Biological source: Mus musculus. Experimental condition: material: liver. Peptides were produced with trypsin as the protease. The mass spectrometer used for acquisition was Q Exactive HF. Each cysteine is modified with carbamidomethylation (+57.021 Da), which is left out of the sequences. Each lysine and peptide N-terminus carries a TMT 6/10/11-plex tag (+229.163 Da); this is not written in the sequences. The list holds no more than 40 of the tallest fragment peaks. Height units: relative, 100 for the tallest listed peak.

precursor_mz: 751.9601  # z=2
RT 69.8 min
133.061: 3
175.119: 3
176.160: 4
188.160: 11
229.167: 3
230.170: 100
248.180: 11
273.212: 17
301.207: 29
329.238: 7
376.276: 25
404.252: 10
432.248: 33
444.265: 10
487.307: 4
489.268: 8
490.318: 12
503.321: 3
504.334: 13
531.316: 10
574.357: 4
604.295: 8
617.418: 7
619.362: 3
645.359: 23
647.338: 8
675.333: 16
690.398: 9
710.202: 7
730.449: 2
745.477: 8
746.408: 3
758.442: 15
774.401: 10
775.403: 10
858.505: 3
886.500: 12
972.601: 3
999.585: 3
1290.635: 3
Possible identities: {"AMVNLQIQK": "99%"}
Formula: C61[13C]8H121N15[15N]2O17S; Theoretical neutral mass: 1501.9056 Da; Intensity explained: 68%; Cleavages seen: 8 of 8; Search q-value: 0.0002; Source protein: CDGSH iron-sulfur domain-containing protein 1 (Cisd1, Q91WS0); Measured neutral mass: 1501.906 Da; Order not shown by the fragments: none
Peaks accounted for: 376.276 y1, 504.334 y2, 617.418 y3, 745.477 y4, 972.601 y6, 301.207 b1, 432.248 b2, 531.316 b3, 645.359 b4, 758.442 b5, 886.500 b6, 999.585 b7, 487.307 y2-NH3, 273.212 a1, 404.252 a2, 503.321 a3, 730.449 a5, 858.505 a6, 230.170 cleaved tag